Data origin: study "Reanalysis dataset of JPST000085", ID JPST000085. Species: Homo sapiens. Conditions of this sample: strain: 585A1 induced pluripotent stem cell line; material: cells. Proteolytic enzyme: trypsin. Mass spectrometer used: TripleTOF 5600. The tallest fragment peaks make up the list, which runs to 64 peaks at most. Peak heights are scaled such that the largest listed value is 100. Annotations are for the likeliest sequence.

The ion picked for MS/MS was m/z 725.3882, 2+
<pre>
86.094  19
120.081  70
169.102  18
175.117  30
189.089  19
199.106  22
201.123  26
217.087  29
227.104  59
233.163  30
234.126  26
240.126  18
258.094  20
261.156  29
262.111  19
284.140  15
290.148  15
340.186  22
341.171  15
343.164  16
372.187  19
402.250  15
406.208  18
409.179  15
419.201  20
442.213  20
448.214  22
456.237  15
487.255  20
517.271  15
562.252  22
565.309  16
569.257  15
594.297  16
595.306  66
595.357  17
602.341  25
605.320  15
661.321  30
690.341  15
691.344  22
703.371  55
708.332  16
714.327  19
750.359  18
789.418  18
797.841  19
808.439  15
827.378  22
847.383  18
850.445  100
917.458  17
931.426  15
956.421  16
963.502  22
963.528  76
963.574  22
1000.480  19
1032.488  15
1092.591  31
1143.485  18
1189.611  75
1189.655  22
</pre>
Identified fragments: 175.117 y1 | 402.250 y3 | 703.371 y6 | 850.445 y7 | 963.528 y8 | 1189.611 y10 | 595.306 y10²⁺ | 261.156 b2 | 487.255 b4 | 233.163 a2 | 340.186 PEL internal | 86.094 immonium L/I | 120.081 immonium F
Suggested sequence: LFPELFTAENLR (prob. 0.99)
Modified residues: none
Chemical formula: C68H104N16O19
Precursor mass error: -3.1 ppm
Share of listed intensity explained: 38%